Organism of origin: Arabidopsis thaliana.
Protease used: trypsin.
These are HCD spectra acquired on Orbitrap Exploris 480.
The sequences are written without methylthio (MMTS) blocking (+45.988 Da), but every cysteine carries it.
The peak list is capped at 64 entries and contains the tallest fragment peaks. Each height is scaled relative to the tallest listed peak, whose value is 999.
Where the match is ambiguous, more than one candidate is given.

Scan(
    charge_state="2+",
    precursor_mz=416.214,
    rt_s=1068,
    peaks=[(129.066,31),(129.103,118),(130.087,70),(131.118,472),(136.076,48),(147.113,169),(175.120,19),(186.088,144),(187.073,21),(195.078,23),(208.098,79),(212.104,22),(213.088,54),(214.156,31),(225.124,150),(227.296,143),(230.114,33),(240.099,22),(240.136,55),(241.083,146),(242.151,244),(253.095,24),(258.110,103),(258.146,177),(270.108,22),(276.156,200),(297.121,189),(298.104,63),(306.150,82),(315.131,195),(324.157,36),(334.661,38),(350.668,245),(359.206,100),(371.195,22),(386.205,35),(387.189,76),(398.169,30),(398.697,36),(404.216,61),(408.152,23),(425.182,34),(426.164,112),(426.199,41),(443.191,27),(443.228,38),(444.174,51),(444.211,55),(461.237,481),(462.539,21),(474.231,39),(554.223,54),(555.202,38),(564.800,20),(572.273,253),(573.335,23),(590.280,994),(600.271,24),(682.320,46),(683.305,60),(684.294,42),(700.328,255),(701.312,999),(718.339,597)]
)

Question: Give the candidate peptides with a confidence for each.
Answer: IQEGQEK (prob. 99%)

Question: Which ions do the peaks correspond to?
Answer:
701.312: y6-NH3
590.280: y5
718.339: y6
461.237: y4
700.328: y6-H2O
572.273: y5-H2O
350.668: y6-H2O^2+
242.151: b2
276.156: y2
315.131: internal QEG
297.121: internal QEG-H2O
258.146: y2-H2O
147.113: y1
225.124: b2-NH3
186.088: internal GQ
129.103: y1-H2O
258.110: internal QE
387.189: y3-NH3
130.087: y1-NH3
404.216: y3
444.211: y4-NH3
444.174: internal EGQE
443.228: y4-H2O
386.205: y3-H2O
230.114: internal QE-CO
214.156: a2
443.191: internal QEGQ
371.195: b3
240.099: internal QE-H2O
187.073: internal EG

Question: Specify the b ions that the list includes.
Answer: b2 and b3.